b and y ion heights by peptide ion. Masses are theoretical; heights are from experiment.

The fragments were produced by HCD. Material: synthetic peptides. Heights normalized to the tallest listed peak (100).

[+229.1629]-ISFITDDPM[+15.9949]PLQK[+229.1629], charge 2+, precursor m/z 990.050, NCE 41
343.254 [83] b1+; 376.276 [80] y1+; 430.286 [98] b2+; 504.334 [55] y2+; 537.297 [2] y7++;
577.355 [89] b3+; 617.418 [9] y3+; 690.439 [44] b4+; 714.471 [100] y4+; 775.410 [3] y11++;
791.486 [11] b5+; 906.513 [41] b6+; 958.559 [7] y6+; 1021.540 [66] b7+; 1118.593 [7] b8+

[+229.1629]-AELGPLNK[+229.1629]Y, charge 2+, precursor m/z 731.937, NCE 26
301.207 [29] b1+; 430.250 [80] b2+; 539.339 [17] y2+; 543.334 [69] b3+; 600.355 [57] b4+;
641.400 [74] b8++; 653.382 [34] y3+; 697.408 [4] b5+; 766.466 [6] y4+; 810.492 [15] b6+;
863.519 [64] y5+; 920.540 [100] y6+; 924.535 [17] b7+; 1033.624 [52] y7+; 1162.667 [33] y8+

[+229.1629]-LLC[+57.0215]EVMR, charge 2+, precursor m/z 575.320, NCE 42
175.119 [100] y1+; 306.159 [11] y2+; 343.254 [47] b1+; 405.228 [29] y3+; 456.338 [40] b2+;
534.270 [6] y4+; 616.369 [35] b3+; 694.301 [13] y5+; 745.412 [73] b4+; 807.385 [23] y6+;
844.480 [20] b5+

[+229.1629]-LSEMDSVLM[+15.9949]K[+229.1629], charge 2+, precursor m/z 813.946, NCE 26
343.254 [35] b1+; 376.276 [24] y1+; 430.286 [9] b2+; 523.311 [12] y2+; 559.329 [24] b3+;
636.395 [15] y3+; 690.369 [12] b4+; 735.464 [6] y4+; 805.396 [100] b5+; 822.496 [53] y5+;
892.428 [15] b6+; 937.523 [12] y6+; 991.497 [21] b7+; 1068.563 [12] y7+; 1104.581 [21] b8+;
1197.606 [6] y8+; 1251.616 [9] b9+; 1284.638 [24] y9+

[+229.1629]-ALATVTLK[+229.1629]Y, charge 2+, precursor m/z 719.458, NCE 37
182.081 [5] y1+; 301.207 [100] b1+; 414.291 [84] b2+; 485.328 [78] b3+; 539.339 [62] y2+;
586.376 [91] b4+; 628.921 [27] b8++; 652.423 [36] y3+; 685.445 [60] b5+; 753.471 [72] y4+;
786.492 [68] b6+; 852.539 [37] y5+; 899.576 [29] b7+; 953.587 [42] y6+; 1024.624 [43] y7+;
1137.708 [36] y8+

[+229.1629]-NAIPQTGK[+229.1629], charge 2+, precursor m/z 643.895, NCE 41
344.213 [35] b1+; 376.276 [11] y1+; 380.232 [2] y5++; 415.250 [100] b2+; 433.297 [15] y2+;
528.334 [50] b3+; 534.345 [22] y3+; 662.403 [8] y4+; 759.456 [100] y5+; 872.540 [2] y6+

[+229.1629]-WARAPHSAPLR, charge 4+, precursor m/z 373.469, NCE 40
175.119 [98] y1+; 193.132 [18] y3++; 288.203 [32] y2+; 316.850 [5] b6+++; 322.198 [100] b3++;
340.696 [1] y6++; 345.861 [4] b7+++; 357.716 [21] b4++; 385.256 [67] y3+; 406.242 [48] b5++;
416.250 [25] b1+; 456.293 [14] y4+; 474.772 [11] b6++; 487.287 [29] b2+; 518.288 [3] b7++;
543.325 [22] y5+; 643.388 [5] b3+; 680.384 [1] y6+; 714.425 [1] b4+; 811.478 [3] b5+

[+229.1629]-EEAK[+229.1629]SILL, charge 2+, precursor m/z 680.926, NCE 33
245.186 [3] y2+; 359.213 [10] b1+; 458.779 [12] b4++; 488.255 [9] b2+; 502.295 [22] b5++;
558.837 [87] b6++; 615.379 [100] b7++; 802.560 [3] y5+; 873.597 [6] y6+; 1002.640 [5] y7+

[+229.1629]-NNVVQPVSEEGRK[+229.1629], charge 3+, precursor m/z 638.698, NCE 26
295.203 [100] y3++; 359.724 [50] y4++; 557.324 [50] b3+; 679.385 [50] y10++; 784.451 [50] b5+

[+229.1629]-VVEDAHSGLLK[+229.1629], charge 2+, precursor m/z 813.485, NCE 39
329.239 [77] b1+; 376.276 [64] y1+; 428.307 [32] b2+; 440.740 [4] b6++; 442.282 [3] y6++;
484.256 [2] b7++; 489.360 [34] y2+; 512.767 [9] b8++; 557.350 [22] b3+; 569.309 [3] b9++;
602.444 [10] y3+; 649.369 [2] y10++; 659.465 [37] y4+; 672.377 [100] b4+; 743.414 [43] b5+;
746.497 [54] y5+; 880.473 [26] b6+; 883.556 [24] y6+; 954.593 [29] y7+; 967.505 [12] b7+;
1024.526 [10] b8+; 1069.620 [9] y8+; 1137.610 [14] b9+; 1198.663 [10] y9+; 1250.694 [10] b10+;
1297.731 [14] y10+

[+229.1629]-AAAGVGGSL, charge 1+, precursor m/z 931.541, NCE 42
132.102 [2] y1+; 219.134 [4] y2+; 301.207 [100] b1+; 372.244 [90] b2+; 443.282 [62] b3+;
500.303 [85] b4+; 599.371 [10] b5+; 656.393 [7] b6+; 713.414 [3] b7+

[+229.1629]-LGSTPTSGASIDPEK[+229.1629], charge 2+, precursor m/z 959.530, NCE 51
343.254 [88] b1+; 376.276 [84] y1+; 400.276 [100] b2+; 487.308 [87] b3+; 505.318 [23] y2+;
588.355 [34] b4+; 602.371 [55] y3+; 717.398 [2] y4+; 786.456 [3] b6+; 873.488 [3] b7+;
930.509 [4] b8+; 1001.547 [2] b9+